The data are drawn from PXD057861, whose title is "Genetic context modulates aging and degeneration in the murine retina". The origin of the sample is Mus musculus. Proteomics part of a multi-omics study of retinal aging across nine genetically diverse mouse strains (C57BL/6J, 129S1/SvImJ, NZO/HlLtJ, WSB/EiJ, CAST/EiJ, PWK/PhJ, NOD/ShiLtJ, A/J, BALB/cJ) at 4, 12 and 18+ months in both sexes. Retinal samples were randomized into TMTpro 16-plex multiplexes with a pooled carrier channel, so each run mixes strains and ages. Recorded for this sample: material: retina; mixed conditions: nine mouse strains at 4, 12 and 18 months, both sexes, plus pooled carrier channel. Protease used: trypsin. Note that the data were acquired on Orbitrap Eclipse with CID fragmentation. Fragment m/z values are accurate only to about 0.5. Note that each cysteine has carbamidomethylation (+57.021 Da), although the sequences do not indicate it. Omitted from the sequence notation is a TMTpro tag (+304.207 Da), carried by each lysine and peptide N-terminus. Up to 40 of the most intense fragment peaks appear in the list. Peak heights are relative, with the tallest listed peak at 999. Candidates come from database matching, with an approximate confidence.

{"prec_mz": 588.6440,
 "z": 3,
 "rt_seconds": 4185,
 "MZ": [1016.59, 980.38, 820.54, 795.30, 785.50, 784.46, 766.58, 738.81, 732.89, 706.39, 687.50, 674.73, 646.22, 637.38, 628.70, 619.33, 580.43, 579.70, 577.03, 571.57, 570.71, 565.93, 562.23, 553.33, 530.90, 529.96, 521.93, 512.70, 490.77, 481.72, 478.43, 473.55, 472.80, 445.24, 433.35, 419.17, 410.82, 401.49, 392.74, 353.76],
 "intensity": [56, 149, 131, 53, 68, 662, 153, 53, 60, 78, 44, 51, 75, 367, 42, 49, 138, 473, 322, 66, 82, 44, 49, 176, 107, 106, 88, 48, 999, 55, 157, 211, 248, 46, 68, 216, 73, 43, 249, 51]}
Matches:
1. QWSNCPTIGQIR (99%)
Modifications: only the fixed ones; Formula: C70[13C]7H123N21[15N]2O22S; Matched intensity: 53%; Species: Mus musculus
Fragment annotation:
| m/z | ion |
|---|---|
| 392.74 | y7++ |
| 433.35 | b1 |
| 472.80 | y8++ |
| 490.77 | b5++ |
| 529.96 | y9++ |
| 619.33 | b2 |
| 637.38 | b8-H2O++ |
| 687.50 | y6 |
| 706.39 | b3 |
| 738.81 | b10++ |
| 784.46 | y7 |
| 785.50 | y7 isotope |
| 820.54 | b4 |
| 980.38 | b5 |